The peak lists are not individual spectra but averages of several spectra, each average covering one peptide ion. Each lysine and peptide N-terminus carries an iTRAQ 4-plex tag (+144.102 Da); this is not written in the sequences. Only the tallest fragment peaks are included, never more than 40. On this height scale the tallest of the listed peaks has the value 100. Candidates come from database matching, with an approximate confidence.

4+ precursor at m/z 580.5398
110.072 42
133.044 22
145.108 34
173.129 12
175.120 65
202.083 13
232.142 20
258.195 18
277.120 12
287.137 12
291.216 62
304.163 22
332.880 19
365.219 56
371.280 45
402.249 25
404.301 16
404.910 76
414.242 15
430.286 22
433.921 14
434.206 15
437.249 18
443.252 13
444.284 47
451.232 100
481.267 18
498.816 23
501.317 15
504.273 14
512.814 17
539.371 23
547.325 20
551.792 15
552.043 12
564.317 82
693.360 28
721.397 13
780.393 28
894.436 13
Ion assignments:
  175.12 y1
  304.16 y2
  451.23 y3
  564.32 y4
  693.36 y5
  780.39 y6
  894.44 y7
  232.14 b1
  402.25 b3
  501.32 b4
  444.28 b6++
  512.81 b7++
  287.14 y2-NH3
  434.21 y3-NH3
  547.33 b8-H3PO4++
  721.40 b11-H3PO4++
  202.08 SN internal
  277.12 FE internal
  110.07 imm(H)
  145.11 intact tag
ID: SIGVNKHS(ph)FSNSEIFER [0.70]; SIGVNKHSFS(ph)NSEIFER [0.25]
Source protein: Merozoite surface protein P38 (PFS38, Q8I423) | Location: 305-321

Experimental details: Origin (species): Plasmodium falciparum. The data were collected using HCD fragmentation.